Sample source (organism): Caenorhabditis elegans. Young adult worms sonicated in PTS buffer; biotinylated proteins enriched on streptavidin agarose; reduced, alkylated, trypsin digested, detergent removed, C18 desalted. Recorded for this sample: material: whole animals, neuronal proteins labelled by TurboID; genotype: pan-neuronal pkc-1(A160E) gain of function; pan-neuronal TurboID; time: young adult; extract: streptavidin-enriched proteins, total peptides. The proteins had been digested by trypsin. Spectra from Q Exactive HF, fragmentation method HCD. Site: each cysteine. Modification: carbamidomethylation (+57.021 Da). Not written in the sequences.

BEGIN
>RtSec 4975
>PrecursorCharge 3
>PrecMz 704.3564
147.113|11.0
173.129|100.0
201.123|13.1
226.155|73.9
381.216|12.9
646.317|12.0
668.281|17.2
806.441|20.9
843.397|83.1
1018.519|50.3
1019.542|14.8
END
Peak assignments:
- y1, 147.113
- y3, 381.216
- y7, 806.441
- y9, 1018.519
- y16²⁺, 843.397
- b2, 201.123
- a2, 173.129
- int PK, 226.155
Assignment: TVPKPDFGGGHPDPNLTYAK 90%
Modifications: none; Formula: C96H143N25O29; Mass error: -0.5 ppm; Cleavages seen: 6 of 19; Organism: Caenorhabditis elegans; Order taken from the database: T1-V2, P3-K4, P5-H11, P12-D13, P14-T17, Y18-A19